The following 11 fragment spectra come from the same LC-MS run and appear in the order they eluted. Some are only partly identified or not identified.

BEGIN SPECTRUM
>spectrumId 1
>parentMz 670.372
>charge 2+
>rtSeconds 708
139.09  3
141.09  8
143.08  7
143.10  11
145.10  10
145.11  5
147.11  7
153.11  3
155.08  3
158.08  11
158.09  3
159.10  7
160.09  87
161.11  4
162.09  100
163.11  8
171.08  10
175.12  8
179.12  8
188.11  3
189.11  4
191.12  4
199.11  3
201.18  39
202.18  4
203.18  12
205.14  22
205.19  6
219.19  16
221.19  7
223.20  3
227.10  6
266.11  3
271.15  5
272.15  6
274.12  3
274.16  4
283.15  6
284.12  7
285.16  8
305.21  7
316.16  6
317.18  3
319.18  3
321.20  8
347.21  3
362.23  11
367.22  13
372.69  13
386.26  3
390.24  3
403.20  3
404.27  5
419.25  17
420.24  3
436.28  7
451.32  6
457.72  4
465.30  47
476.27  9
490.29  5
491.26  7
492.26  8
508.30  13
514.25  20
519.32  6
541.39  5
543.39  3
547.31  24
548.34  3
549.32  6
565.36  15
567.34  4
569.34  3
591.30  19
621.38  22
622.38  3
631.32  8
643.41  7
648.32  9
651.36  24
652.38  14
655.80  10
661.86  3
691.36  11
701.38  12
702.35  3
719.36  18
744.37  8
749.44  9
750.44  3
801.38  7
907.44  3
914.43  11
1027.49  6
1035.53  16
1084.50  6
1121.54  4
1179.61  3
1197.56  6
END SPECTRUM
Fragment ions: y(1) at 451.32, y(3) at 621.38, y(5) at 749.44, b(1) at 362.23, b(2) at 476.27, b(3) at 591.30, b(4) at 648.32, b(5) at 719.36, a(5) at 691.36, precursor-17^2 at 661.86, tag ion at 305.21
Ranking:
- (+304.21)-GNDGAP(+15.99)GK(+304.21): low

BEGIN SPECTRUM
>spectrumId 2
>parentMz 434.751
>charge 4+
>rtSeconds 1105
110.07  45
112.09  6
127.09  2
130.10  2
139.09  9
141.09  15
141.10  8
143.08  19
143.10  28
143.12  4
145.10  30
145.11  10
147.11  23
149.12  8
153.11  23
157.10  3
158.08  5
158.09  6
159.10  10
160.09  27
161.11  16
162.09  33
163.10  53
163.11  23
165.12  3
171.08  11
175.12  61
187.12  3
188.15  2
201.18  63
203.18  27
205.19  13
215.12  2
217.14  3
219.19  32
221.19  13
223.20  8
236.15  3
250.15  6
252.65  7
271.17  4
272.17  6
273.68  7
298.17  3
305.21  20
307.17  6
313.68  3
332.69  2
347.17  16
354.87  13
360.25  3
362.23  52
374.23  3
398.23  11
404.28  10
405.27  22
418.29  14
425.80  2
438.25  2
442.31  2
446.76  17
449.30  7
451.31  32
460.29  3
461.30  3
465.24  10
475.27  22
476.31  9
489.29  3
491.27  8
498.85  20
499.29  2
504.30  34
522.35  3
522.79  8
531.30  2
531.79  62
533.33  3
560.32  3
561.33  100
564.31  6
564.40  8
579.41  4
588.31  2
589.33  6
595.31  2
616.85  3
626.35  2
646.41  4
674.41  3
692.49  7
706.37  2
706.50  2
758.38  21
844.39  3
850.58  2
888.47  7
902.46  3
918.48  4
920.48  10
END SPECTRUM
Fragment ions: y(1) at 175.12, y(3) at 347.17, y(5)^2 at 446.76, y(5)^3 at 298.17, y(6)^2 at 475.27, y(7)^2 at 531.79, y(7)^3 at 354.87, y(9)^2 at 616.85, b(1) at 362.23, b(3) at 504.30, b(4) at 561.33, b(5) at 674.41, y(1)-17 at 158.09, y(5)-17^2 at 438.25, y(7)-18^2 at 522.79, a(2) at 405.27, a(3) at 476.31, a(4) at 533.33, internal P(+15.99)GP(+15.99)K(+304.21)GD at 888.47, imm(R-17) at 112.09
Ranking:
- (+304.21)-GAAGLP(+15.99)GP(+15.99)K(+304.21)GDR: medium

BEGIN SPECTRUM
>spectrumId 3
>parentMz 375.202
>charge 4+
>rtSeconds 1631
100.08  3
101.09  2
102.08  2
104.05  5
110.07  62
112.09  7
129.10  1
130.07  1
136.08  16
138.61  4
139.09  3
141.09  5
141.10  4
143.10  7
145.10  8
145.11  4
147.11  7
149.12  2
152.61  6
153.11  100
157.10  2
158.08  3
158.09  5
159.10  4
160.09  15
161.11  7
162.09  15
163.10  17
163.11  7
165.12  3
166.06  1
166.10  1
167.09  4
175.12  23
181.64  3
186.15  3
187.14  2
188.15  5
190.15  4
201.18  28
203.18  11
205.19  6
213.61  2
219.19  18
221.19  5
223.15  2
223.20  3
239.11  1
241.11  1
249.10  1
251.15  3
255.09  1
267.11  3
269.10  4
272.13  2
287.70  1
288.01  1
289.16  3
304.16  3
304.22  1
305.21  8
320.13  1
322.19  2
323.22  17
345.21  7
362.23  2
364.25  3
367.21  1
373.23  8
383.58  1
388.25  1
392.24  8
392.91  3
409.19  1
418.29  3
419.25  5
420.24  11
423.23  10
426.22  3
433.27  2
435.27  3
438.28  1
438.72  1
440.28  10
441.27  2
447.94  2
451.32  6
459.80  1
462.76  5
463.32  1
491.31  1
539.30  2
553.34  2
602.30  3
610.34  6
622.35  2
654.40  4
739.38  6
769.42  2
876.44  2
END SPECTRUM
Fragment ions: y(1) at 175.12, y(2) at 289.16, y(3) at 426.22, y(3)^2 at 213.61, y(4) at 539.30, y(5) at 610.34, y(6) at 739.38, y(7) at 876.44, y(7)^2 at 438.72, b(1) at 392.24, b(2) at 491.31, b(3) at 622.35, y(1)-17 at 158.09, y(2)-17 at 272.13, y(3)-17 at 409.19, a(1) at 364.25, a(2) at 463.32, internal ALH at 322.19, imm(M) at 104.05, imm(H) at 110.07, imm(R-17) at 112.09, tag ion at 305.21
Ranking:
- (+304.21)-SVMHEALHNR: high

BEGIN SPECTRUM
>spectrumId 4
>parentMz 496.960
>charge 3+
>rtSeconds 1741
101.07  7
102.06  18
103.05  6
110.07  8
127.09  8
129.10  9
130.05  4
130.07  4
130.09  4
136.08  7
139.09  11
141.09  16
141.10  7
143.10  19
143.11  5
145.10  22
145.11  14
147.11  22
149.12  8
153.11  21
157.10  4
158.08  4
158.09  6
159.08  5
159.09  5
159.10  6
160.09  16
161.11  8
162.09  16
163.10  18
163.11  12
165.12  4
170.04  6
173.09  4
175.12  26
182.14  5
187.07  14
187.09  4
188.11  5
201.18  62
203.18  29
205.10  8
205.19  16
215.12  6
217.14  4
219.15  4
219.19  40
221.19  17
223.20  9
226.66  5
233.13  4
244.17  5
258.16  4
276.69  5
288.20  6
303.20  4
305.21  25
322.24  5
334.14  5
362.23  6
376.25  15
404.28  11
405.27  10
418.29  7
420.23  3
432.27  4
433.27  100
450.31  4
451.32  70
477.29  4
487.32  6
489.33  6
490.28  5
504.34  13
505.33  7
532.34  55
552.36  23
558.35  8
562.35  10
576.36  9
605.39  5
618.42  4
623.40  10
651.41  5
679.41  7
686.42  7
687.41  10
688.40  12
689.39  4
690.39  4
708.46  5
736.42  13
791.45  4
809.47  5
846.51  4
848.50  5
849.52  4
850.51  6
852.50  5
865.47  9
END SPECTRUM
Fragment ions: y(1) at 451.32, y(2) at 552.36, y(2)^2 at 276.69, y(3) at 623.40, y(5) at 809.47, b(1) at 433.27, b(2) at 532.34, b(3) at 679.41, b(4) at 736.42, b(5) at 865.47, y(3)-18 at 605.39, y(3)-18^2 at 303.20, y(5)-18 at 791.45, a(1) at 405.27, a(2) at 504.34, a(3) at 651.41, internal FGE at 334.14, imm(Q) at 101.07, imm(E) at 102.06, tag ion at 305.21
Ranking:
- (+304.21)-QVFGEATK(+304.21) picked at isotope +1: high

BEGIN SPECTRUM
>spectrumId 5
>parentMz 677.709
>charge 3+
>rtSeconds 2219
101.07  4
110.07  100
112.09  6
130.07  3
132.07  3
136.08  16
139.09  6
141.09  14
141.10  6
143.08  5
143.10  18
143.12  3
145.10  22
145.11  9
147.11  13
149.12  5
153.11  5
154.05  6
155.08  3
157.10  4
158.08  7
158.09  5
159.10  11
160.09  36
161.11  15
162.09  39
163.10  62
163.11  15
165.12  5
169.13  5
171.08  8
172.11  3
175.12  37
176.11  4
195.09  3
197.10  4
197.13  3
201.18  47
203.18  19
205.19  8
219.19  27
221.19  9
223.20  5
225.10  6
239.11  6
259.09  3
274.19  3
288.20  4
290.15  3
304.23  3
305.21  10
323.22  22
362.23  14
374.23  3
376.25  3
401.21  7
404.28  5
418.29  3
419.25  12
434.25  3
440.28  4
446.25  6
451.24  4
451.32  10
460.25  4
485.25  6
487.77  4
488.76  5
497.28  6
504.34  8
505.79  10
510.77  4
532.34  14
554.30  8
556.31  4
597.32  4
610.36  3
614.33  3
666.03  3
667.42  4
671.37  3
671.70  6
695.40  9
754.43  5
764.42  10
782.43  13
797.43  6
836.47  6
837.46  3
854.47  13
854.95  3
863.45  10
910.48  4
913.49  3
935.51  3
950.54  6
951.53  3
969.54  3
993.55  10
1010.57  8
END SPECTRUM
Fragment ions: y(1) at 175.12, y(3) at 401.21, y(5) at 614.33, y(9) at 1010.57, y(9)^2 at 505.79, y(10)^2 at 556.31, b(1) at 362.23, b(2) at 419.25, b(3) at 532.34, b(4) at 695.40, b(5) at 782.43, b(6)^2 at 460.25, b(7)^2 at 510.77, y(1)-17 at 158.09, y(5)-17 at 597.32, y(7)-17 at 797.43, y(9)-17 at 993.55, y(9)-17^2 at 497.28, b(5)-18 at 764.42, b(6)-18^2 at 451.24, b(14)-18^2 at 854.95, a(3) at 504.34, precursor-18^3 at 671.37, precursor-17^3 at 671.70, internal PVSLGR at 610.36, imm(H) at 110.07, imm(R-17) at 112.09, imm(Y) at 136.08, tag ion at 305.21
Ranking:
- (+304.21)-GGIYSHTPVSLGRPER picked at isotope +1: high

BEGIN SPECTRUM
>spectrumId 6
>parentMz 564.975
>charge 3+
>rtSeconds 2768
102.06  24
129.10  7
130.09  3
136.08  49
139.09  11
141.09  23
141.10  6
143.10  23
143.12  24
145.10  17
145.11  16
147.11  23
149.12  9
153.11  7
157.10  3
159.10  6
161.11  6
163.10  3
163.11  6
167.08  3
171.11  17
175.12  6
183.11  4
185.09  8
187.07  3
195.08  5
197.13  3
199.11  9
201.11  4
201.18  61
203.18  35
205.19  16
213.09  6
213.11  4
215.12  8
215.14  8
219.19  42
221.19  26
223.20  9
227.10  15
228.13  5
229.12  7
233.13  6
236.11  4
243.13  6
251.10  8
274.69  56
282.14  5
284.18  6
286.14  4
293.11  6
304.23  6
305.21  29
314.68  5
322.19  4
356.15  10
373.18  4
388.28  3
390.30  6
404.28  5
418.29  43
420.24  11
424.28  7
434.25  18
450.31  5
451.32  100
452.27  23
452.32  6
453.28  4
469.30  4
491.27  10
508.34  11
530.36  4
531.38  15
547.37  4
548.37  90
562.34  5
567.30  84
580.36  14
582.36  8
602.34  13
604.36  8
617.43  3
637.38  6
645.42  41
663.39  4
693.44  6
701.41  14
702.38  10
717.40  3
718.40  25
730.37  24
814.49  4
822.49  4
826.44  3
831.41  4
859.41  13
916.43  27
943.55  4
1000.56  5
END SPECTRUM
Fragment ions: y(1) at 451.32, y(2) at 548.37, y(2)^2 at 274.69, y(3) at 663.39, b(2) at 567.30, b(3) at 730.37, b(4) at 859.41, b(5) at 916.43, a(1) at 424.28, a(3) at 702.38, internal GLD at 286.14, imm(E) at 102.06, imm(Y) at 136.08, tag ion at 305.21
Ranking:
- (+304.21)-FDYEGLDPK(+304.21) picked at isotope +1: high

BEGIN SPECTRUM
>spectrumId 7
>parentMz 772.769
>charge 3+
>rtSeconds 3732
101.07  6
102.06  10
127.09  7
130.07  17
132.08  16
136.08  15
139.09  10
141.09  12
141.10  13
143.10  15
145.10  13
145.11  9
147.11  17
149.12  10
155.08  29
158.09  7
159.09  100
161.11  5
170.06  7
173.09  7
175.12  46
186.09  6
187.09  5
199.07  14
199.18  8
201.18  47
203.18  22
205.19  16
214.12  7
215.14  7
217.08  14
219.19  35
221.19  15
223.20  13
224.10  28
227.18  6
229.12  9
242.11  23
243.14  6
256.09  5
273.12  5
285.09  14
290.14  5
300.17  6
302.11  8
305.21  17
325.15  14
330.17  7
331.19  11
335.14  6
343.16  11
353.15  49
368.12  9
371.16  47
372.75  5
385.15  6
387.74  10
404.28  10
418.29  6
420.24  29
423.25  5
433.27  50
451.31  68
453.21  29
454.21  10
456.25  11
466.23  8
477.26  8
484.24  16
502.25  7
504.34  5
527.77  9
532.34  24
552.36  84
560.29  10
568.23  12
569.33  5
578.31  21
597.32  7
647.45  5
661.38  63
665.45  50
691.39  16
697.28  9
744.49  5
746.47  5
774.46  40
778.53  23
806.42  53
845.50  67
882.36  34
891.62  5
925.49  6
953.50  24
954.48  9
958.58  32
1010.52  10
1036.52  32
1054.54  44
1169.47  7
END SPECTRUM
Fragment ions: y(1) at 451.31, y(2) at 552.36, y(3) at 665.45, y(4) at 778.53, y(5) at 891.62, b(1) at 420.24, b(2) at 477.26, b(3) at 578.31, b(4) at 691.39, b(5) at 806.42, b(7) at 1054.54, b(3)-18 at 560.29, b(7)-18 at 1036.52, internal PGS-18 at 224.10, internal PGS at 242.11, internal TID at 330.17, internal TPGS at 343.16, internal PGSE at 371.16, internal PGSEL at 484.24, internal PGSELL at 597.32, imm(E) at 102.06, tag ion at 305.21
Ranking:
- (+304.21)-DGTIDFTPGSELLITK(+304.21) picked at isotope +1: high

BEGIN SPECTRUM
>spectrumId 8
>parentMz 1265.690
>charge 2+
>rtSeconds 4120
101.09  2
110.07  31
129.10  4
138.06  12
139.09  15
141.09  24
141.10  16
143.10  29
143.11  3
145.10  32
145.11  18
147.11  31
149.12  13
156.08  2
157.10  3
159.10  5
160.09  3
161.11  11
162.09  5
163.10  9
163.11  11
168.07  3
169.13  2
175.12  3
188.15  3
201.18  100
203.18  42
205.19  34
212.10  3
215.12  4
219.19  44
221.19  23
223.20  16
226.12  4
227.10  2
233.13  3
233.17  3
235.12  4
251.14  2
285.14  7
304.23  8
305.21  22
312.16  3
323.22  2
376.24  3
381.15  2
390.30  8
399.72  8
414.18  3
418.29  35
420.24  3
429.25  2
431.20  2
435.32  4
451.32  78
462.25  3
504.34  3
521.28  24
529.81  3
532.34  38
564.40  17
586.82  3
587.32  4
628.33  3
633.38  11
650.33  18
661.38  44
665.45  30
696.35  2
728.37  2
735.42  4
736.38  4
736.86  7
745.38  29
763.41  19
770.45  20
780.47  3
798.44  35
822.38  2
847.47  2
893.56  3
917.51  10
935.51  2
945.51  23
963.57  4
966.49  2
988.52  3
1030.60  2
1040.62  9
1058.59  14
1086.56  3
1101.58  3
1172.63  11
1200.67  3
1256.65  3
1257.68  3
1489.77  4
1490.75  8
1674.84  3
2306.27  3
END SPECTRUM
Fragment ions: y(1) at 451.32, y(2) at 564.40, y(3) at 665.45, y(4) at 780.47, y(5) at 893.56, y(6) at 1040.62, b(1) at 418.29, b(2) at 532.34, b(3) at 661.38, b(4) at 798.44, b(5) at 945.51, b(6) at 1058.59, b(7) at 1172.63, b(10) at 1489.77, b(10)^2 at 745.38, b(8)-17 at 1256.65, b(8)-18^2 at 628.33, b(10)-18^2 at 736.38, b(10)-17^2 at 736.86, a(1) at 390.30, a(2) at 504.34, a(3) at 633.38, a(4) at 770.45, a(5) at 917.51, a(6) at 1030.60, internal EHF at 414.18, imm(H) at 110.07, tag ion at 305.21
Ranking:
- (+304.21)-LNEHFLNTTDFLDTIK(+304.21) picked at isotope +1: high

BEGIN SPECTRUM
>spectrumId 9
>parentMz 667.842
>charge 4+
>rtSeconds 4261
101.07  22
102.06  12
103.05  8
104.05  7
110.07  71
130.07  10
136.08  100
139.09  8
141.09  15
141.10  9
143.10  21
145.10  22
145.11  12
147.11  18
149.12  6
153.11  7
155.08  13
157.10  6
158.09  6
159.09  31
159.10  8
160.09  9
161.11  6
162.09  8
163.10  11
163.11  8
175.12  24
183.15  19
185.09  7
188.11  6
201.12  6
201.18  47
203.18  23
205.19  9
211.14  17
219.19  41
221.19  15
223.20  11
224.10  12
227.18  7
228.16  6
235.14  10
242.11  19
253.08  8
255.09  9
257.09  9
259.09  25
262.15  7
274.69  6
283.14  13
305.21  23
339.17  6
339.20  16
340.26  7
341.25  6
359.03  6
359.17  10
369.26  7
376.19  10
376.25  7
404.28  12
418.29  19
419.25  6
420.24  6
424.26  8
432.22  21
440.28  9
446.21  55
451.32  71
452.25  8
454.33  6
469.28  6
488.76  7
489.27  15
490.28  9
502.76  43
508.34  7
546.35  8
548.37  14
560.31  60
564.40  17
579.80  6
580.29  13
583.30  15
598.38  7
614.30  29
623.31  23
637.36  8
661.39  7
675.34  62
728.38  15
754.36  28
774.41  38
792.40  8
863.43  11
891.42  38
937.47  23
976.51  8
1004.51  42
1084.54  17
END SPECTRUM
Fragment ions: y(1) at 175.12, y(2) at 262.15, y(3) at 376.19, y(4) at 489.27, y(5) at 560.31, y(6) at 675.34, y(7) at 774.41, y(8) at 937.47, y(9) at 1084.54, b(2) at 583.30, b(4) at 754.36, b(5) at 891.42, b(5)^2 at 446.21, b(6) at 1004.51, b(6)^2 at 502.76, b(8)^2 at 579.80, b(9)^2 at 623.31, b(11)^2 at 728.38, b(12)^2 at 792.40, y(1)-17 at 158.09, y(3)-17 at 359.17, b(9)-18^2 at 614.30, a(1) at 440.28, a(5) at 863.43, a(6) at 976.51, internal PG at 155.08, internal SP-28 at 157.10, internal IP-28 at 183.15, internal SP at 185.09, internal IP at 211.14, internal PGS-18 at 224.10, internal PGS at 242.11, internal PGSP at 339.17, internal PLQ at 339.20, imm(Q) at 101.07, imm(H) at 110.07, imm(Y) at 136.08, tag ion at 305.21, b(8)^2+i at 580.29
Ranking:
- (+304.21)-YDGNHIPGSPLQFYVDAINSR picked at isotope +1: high

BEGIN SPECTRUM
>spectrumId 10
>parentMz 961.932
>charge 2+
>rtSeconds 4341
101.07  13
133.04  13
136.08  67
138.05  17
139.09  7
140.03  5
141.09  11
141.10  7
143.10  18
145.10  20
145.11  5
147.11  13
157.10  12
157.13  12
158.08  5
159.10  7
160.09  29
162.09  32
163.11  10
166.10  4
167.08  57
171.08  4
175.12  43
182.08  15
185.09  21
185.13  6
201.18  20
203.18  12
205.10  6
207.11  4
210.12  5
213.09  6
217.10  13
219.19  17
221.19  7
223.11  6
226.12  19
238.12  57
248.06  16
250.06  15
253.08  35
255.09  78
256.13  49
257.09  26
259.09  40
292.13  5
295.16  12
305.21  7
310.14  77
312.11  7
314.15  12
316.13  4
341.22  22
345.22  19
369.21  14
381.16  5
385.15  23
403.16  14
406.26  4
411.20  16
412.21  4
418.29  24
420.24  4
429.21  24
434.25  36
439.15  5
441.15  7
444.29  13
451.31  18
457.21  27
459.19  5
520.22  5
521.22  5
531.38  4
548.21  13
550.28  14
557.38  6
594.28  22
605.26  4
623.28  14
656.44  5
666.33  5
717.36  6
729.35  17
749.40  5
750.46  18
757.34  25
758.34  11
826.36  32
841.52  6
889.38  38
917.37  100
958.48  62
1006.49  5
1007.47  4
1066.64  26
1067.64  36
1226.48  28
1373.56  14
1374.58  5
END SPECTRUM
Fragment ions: y(1) at 182.08, y(2) at 295.16, y(5) at 550.28, y(9) at 1006.49, b(1) at 434.25, b(2) at 594.28, b(3) at 757.34, b(4) at 917.37, b(8) at 1373.56, a(1) at 406.26, a(3) at 729.35, a(4) at 889.38, imm(C(cam)) at 133.04, imm(Y) at 136.08
Ranking:
- (+304.21)-EC(+57.02)YC(+57.02)PPDFPSALY: high

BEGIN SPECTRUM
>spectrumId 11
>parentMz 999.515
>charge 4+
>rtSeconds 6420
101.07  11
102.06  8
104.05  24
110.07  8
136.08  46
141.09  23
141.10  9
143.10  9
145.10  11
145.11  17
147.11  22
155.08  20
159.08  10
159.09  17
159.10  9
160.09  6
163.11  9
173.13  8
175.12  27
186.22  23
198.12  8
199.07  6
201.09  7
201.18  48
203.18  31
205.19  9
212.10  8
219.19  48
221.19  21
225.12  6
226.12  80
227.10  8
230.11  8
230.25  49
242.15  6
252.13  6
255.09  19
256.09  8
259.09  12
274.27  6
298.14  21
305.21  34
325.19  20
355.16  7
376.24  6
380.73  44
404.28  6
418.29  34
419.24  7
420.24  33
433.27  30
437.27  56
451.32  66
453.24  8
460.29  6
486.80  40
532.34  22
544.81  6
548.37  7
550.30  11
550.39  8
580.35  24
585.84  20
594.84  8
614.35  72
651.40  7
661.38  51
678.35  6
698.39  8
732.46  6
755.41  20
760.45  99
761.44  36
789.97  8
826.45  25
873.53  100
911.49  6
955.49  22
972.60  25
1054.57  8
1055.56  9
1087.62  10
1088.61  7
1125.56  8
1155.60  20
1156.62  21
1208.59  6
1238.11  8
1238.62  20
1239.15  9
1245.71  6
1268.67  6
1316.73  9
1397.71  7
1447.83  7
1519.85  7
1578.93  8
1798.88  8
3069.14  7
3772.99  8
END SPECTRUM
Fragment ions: y(1) at 175.12, y(4) at 460.29, y(6) at 698.39, y(7) at 755.41, y(8) at 826.45, y(9) at 955.49, y(10) at 1054.57, y(11) at 1155.60, y(12) at 1268.67, y(13) at 1397.71, y(21)^2 at 1125.56, y(24)^2 at 1238.11, b(1) at 433.27, b(2) at 532.34, b(3) at 661.38, b(4) at 760.45, b(5) at 873.53, b(6) at 972.60, b(7) at 1087.62, b(9) at 1245.71, b(10) at 1316.73, internal TGA-18 at 212.10, internal APG at 226.12, internal TGA at 230.11, internal PQV at 325.19, internal PQVQ at 453.24, imm(Q) at 101.07, imm(E) at 102.06, imm(M) at 104.05, imm(H) at 110.07, tag ion at 305.21, y(11)+i at 1156.62, y(24)^2+i at 1238.62
Ranking:
- (+304.21)-QVEVIVDTGAMAPGAPQVQAEEAELTVEAGHTATLR picked at isotope +2: fairly high
- (+304.21)-QVEVIVDTGAMAPGAPQ(+0.98)VQAEEAELTVEAGHTATLR picked at isotope +1: very low
The extra dalton could be deamidation or an isotope peak.

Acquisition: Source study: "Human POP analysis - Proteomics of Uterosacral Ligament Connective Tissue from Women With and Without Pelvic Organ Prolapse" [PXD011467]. Source species: Homo sapiens. The sample: material: uterosacral ligament connective tissue. Protease: trypsin. Mass spectrometer: Q Exactive.